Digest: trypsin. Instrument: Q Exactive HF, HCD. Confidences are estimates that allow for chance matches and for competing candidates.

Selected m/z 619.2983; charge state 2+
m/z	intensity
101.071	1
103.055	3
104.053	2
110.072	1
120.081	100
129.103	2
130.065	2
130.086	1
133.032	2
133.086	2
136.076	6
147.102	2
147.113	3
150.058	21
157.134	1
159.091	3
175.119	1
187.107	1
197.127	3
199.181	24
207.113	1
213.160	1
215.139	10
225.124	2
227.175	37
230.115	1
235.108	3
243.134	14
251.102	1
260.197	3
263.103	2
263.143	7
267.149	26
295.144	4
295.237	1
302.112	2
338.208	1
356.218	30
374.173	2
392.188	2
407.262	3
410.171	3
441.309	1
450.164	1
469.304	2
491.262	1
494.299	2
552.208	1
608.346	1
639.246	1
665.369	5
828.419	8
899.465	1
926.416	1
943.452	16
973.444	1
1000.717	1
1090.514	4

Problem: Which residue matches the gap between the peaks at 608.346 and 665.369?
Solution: The distance between the peaks is 57.023, which fits the residue mass of glycine (G), 57.021.

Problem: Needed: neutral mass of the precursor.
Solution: The neutral mass is 1236.582 Da, from (m/z − 1.00728) × 2.

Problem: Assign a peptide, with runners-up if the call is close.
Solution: FFDYGNSFLK [99%]

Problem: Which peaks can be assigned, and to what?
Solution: 120.081 -> imm(F); 129.103 -> y1-H2O; 130.086 -> y1-NH3; 136.076 -> imm(Y); 147.113 -> y1; 207.113 -> internal SF-CO; 235.108 -> internal SF; 260.197 -> y2; 263.103 -> internal FD; 267.149 -> a2; 295.144 -> b2; 407.262 -> y3; 410.171 -> b3; 450.164 -> internal DYGN; 494.299 -> y4; 608.346 -> y5; 665.369 -> y6; 828.419 -> y7; 926.416 -> y8-NH3; 943.452 -> y8; 1090.514 -> y9

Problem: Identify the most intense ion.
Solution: The peak at m/z 120.081 is the ion imm(F), which here means the immonium ion of phenylalanine.